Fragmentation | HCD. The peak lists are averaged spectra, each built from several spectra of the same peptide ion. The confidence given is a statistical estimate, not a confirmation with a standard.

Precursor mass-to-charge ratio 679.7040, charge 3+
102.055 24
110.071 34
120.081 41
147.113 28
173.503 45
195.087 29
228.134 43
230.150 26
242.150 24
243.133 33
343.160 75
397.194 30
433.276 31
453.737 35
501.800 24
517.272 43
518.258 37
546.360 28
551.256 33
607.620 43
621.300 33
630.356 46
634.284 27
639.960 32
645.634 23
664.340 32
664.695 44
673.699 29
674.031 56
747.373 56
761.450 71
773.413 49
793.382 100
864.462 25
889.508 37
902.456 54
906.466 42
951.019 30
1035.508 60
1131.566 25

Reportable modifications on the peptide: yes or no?
No, none to report.

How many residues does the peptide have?
Number of residues: 18.

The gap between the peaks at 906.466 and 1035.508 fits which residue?
The step is 129.042; glutamate (E) has residue mass 129.043 and matches it.

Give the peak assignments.
y4+ at 433.276, y5+ +L at 546.360, y7+ +SQ at 761.450, y8+ +Q at 889.508, y9++ +L at 501.800, b2+ +HG at 195.087, b5+ +VQE at 551.256, b6+ +L at 664.340, b7+ +E at 793.382, b7++ at 397.194, b8+ +I at 906.466, b8++ at 453.737, b9+ +E at 1035.508, b9++ at 518.258, b10-NH3+ at 1131.566, precursor-H2O+++ at 673.699, precursor-NH3+++ at 674.031, internal VQ at 228.134, internal LQ at 242.150, internal EL at 243.133, imm. E at 102.055, imm. H at 110.071

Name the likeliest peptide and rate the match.
HGVQELEIELQSQLSKKA
Probability correct: 0.99

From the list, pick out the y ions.
y4, y5, y7, y8 and y9.

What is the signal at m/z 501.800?
m/z 501.800 = y9++; the last 9 residues (LQSQLSKKA), charge 2+.

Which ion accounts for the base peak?
m/z 793.382 is b7+: the first 7 residues (HGVQELE), charge 1+.

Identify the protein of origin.
Keratin, type I cytoskeletal 9 (KRT9, P35527), residues 375 to 392.